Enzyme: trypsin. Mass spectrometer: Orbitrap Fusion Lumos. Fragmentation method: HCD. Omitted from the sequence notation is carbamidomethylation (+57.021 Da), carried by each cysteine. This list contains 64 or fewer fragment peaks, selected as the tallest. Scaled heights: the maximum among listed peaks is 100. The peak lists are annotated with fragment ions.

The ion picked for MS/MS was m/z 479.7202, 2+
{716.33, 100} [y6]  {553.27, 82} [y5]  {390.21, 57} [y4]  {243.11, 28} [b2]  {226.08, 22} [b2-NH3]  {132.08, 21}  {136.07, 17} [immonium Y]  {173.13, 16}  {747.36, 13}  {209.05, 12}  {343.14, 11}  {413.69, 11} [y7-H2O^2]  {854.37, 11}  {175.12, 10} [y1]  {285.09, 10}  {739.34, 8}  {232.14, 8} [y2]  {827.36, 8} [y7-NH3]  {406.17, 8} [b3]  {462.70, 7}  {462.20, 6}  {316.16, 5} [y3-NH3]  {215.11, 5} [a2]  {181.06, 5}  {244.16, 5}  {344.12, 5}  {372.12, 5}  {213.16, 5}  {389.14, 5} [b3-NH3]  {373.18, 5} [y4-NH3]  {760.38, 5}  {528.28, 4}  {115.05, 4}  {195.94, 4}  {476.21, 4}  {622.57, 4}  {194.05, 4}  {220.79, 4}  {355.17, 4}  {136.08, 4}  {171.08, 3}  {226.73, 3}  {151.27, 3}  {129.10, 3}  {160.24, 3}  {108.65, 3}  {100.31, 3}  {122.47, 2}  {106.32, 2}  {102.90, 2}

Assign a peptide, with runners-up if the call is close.
NQYYGTGR, probability 99%

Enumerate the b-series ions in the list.
b2 and b3.

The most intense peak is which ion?
Assignment for m/z 716.33: y6, i.e. the last 6 residues (YYGTGR), charge 1+.

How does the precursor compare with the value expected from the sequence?
The m/z calculates to 479.7225, so the error is -4.8 ppm.